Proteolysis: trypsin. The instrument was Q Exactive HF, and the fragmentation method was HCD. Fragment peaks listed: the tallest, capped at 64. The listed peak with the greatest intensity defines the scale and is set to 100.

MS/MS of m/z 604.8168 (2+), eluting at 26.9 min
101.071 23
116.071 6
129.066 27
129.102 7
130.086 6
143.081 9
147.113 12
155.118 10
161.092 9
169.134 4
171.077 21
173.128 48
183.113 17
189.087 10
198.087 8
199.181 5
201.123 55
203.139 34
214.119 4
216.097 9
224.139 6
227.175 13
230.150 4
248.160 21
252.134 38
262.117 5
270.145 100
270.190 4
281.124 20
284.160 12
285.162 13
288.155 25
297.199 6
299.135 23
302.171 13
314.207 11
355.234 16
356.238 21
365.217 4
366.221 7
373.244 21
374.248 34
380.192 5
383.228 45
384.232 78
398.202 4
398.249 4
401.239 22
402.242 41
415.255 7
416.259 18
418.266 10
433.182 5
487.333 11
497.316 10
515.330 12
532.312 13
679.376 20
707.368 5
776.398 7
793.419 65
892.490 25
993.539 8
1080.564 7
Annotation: a2 = 101.071 | b2 = 129.066 | y1-H2O = 129.102 | y1-NH3 = 130.086 | y1 = 147.113 | b3-H2O = 198.087 | b3 = 216.097 | y2-H2O = 230.150 | y2 = 248.160 | internal STV-H2O = 270.145 | internal STV = 288.155 | b4-H2O = 299.135 | b5-H2O = 398.202 | y4-NH3 = 401.239 | y4 = 418.266 | internal NFNG = 433.182 | y5 = 532.312 | y6 = 679.376 | y7-NH3 = 776.398 | y7 = 793.419 | y8 = 892.490 | y9 = 993.539 | y10 = 1080.564
Match: GASTVNFNGITK
Estimated probability: 0.99
Other possibilities: none
Mods: none; Elemental formula: C52H85N15O18; Share of listed intensity explained: 39%; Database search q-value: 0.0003